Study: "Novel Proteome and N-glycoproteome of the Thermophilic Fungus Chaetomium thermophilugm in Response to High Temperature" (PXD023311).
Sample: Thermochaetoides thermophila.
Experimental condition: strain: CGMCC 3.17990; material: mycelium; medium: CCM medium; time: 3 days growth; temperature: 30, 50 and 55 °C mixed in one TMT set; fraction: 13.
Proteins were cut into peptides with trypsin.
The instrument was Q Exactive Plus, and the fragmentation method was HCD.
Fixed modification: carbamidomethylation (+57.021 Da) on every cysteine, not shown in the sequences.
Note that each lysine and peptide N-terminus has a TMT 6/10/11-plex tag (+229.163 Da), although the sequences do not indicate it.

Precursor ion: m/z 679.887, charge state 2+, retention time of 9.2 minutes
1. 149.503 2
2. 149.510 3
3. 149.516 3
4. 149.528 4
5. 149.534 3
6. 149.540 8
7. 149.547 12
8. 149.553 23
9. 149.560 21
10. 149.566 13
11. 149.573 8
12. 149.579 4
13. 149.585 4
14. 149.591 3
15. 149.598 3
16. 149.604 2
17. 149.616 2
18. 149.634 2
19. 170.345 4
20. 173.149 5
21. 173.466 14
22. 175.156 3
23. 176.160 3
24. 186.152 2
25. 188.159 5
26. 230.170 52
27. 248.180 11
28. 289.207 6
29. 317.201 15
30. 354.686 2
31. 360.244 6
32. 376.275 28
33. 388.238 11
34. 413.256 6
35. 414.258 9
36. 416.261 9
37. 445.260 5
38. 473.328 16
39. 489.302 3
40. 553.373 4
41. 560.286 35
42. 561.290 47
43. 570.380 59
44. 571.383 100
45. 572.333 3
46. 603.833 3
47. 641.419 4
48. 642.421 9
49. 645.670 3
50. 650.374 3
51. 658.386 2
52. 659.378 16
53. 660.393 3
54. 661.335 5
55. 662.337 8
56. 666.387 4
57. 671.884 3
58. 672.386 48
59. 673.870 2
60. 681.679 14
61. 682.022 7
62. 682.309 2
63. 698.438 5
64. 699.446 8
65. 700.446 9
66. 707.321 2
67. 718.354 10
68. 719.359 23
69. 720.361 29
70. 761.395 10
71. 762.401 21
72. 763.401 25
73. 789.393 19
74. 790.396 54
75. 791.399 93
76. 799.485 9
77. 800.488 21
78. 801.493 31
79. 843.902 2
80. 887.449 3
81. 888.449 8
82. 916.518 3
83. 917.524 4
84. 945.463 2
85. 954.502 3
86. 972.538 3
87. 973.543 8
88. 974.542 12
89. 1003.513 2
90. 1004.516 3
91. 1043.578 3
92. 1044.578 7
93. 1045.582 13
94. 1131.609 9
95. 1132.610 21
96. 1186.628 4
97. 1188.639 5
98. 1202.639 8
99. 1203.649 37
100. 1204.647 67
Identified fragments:
- 376.275: y1 +K
- 473.328: y2 +P
- 570.380: y3 +P
- 641.419: y4 +A
- 698.438: y5 +G
- 799.485: y6 +T
- 317.201: b1 +S
- 388.238: b2 +A
- 445.260: b3 +G
- 560.286: b4 +D
- 661.335: b5 +T
- 718.354: b6 +G
- 789.393: b7 +A
- 954.502: y8-NH3
- 289.207: a1
- 360.244: a2
- 761.395: a7
- 230.170: cleaved tag
Candidates: {"SAGDTGAPPK": 0.99}
PTMs: only the fixed ones
Elemental formula: C53[13C]8H101N13[15N]2O19
Monoisotopic mass: 1357.7607 Da
Protein: ATPase inhibitor, mitochondrial (CTHT_0054400, G0SBQ4)
Protein positions: 28-37
Specificity: one end was not made by the enzyme
Residues the ladder does not order: none